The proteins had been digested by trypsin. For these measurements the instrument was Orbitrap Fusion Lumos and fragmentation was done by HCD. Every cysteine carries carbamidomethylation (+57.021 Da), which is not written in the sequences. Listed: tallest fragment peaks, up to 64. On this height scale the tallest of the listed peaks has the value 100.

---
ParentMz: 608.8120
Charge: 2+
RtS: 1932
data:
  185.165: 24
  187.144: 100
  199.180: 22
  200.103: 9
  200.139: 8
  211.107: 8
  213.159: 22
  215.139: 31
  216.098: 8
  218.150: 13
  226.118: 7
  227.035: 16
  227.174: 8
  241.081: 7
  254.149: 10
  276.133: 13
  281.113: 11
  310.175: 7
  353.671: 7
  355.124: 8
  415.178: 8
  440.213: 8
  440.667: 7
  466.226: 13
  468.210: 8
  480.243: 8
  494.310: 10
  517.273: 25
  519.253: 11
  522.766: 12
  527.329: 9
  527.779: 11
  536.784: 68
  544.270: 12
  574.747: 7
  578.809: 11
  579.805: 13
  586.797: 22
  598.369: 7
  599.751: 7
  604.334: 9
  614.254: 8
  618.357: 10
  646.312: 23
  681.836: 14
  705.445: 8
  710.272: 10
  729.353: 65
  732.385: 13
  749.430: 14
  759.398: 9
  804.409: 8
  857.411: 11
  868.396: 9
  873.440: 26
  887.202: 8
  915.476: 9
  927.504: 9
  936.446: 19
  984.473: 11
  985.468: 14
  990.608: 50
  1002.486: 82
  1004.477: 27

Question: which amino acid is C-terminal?
It is arginine (R).

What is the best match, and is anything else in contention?
TIENLENEVR
Assignment confidence: 0.99

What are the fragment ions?
m/z 517.27: y4
m/z 646.31: y5
m/z 759.40: y6
m/z 873.44: y7
m/z 1002.49: y8
m/z 215.14: b2
m/z 984.47: y8-H2O
m/z 440.21: b4-H2O
m/z 187.14: a2

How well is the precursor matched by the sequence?
Using the theoretical m/z of 608.8120, one obtains an error of -0.1 ppm.

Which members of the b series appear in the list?
b2.

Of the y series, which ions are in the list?
y4, y5, y6, y7 and y8.

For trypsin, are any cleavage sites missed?
Zero.